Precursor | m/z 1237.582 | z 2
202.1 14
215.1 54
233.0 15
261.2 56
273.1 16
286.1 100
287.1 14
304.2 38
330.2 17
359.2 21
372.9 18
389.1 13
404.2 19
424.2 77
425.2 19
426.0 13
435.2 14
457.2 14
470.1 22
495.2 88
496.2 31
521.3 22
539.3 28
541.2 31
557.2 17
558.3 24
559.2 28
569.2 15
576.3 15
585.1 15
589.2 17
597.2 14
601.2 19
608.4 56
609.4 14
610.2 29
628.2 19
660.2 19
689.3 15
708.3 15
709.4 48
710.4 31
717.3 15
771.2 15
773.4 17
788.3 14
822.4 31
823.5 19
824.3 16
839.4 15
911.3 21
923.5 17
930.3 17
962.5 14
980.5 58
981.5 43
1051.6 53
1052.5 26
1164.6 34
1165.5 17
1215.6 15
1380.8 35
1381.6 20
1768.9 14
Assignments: b3-18 = 286.1; y4 = 495.2; y3 = 424.2; y9 = 980.5; y2 = 261.2; y5 = 608.4; b2-18 = 215.1; y10 = 1051.6; y6 = 709.4; y9 isotope = 981.5; b3 = 304.2; y13 = 1380.8; y11 = 1164.6; y4 isotope = 496.2; y7 = 822.4; y10 isotope = 1052.5; y7 isotope = 823.5; y3 isotope = 425.2; y8 = 923.5; y11 isotope = 1165.5; b7-18 = 689.3; y14-18(2+) = 717.3; b2 = 233.0; y9-18 = 962.5; b4 = 435.2; y5 isotope = 609.4
What it could be:
1. MTAMSNASDNASELAGTLTLAYNK | confident
Modifications: none; Molecular formula: C102H168N28O39S2; Theoretical neutral mass: 2473.1465 Da; Matched intensity: 59%; Backbone bonds with an ion: 14 of 23; Protein: ATP synthase gamma chain (atpG, Q112Z7); Protein positions: 271-294; Taxon: Trichodesmium erythraeum; Precursor neutral mass: 2473.149 Da; Stretches of unproven order: M1-T2, S5-A11, S12-E13, N23-K24

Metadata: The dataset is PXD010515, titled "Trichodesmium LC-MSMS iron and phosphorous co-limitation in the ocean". Sample origin: Trichodesmium erythraeum IMS101. Digested with trypsin. Note that the instrument was Orbitrap Fusion. Fragment m/z values are accurate only to about 0.5.